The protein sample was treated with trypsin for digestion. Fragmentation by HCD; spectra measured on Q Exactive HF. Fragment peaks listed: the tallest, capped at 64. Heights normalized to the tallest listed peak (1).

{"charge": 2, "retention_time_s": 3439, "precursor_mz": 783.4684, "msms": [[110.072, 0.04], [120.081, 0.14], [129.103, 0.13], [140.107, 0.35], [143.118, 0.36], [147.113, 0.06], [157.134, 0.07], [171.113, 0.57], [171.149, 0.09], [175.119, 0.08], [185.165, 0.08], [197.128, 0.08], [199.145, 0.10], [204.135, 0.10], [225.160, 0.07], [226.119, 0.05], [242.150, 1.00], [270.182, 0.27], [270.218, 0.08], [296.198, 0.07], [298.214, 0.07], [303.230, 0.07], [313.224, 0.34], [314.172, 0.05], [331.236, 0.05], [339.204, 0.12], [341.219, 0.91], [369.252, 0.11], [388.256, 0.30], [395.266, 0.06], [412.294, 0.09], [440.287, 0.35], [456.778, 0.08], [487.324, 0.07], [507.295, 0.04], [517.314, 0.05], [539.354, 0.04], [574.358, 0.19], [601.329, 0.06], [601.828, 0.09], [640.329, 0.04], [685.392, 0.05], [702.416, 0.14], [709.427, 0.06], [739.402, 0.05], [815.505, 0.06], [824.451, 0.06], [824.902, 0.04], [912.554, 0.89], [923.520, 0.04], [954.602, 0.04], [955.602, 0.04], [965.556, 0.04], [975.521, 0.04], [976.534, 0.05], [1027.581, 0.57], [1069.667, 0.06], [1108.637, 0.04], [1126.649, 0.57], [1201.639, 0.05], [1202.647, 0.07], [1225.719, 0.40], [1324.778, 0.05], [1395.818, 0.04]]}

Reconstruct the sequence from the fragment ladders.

Precursor record: m/z 783.4684 | charge 2+ | neutral mass 1564.922 Da.

y series, reading in from the C-terminus, initial value water plus a proton (19.018):
y1 147.113: +128.095 = K
y2 204.135: +57.022 = G
y ion 388.256: +184.121 = a gap (could be A + L/I, in either order)
y ion 487.324: +99.068 = V
y ion 574.358: +87.034 = S
y ion 702.416: +128.058 = Q
y ion 815.505: +113.089 = L/I
y ion 912.554: +97.049 = P
y ion 1027.581: +115.027 = D
y ion 1126.649: +99.068 = V
y ion 1225.719: +99.070 = V
y ion 1324.778: +99.059 = V
y ion 1395.818: +71.040 = A
Spacing between the final y ion and MH+: 170.11 = a gap (could be A + V, or G + L/I, in either order)

b series, read from the N-terminus, beginning at a proton (1.007):
b2 171.113: +170.106 = a gap (could be A + V, or G + L/I, in either order)
b3 242.150: +71.037 = A
b4 341.219: +99.069 = V
b5 440.287: +99.068 = V
b6 539.354: +99.067 = V

The steps fix {170.106}AVVVDPLQSV{184.121}GK, where a mass stands for residues that they leave open. I and L are not distinguished.

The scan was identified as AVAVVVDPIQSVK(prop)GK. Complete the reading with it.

AV accounts for the 170.106 gap (calc. 170.106).
K(prop) accounts for the 184.121 gap (calc. 184.121).
Peptide mass: 1564.919 Da (calculated).

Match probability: 90%
Peaks accounted for: b3 242.150; b4 341.219; y8 912.554; y9 1027.581; b2 171.113; y10 1126.649; y11 1225.719; a2 143.118; b5 440.287; a4 313.224; y3 388.256; internal-VAV 270.182; y5 574.358; y6 702.416; y1-H2O 129.103; internal-PIQ 339.204; internal-VAVV 369.252; internal-VV 199.145; y2 204.135; a5 412.294; internal-VV-CO 171.149; y8 2+ 456.778; y4 487.324; internal-VVV 298.214; y7 815.505; y1 147.113; internal-PIQSVK(prop) 709.427; y6-NH3 685.392; y12 1324.778; internal-VVD 314.172; b6 539.354; y10-H2O 1108.637; y13 1395.818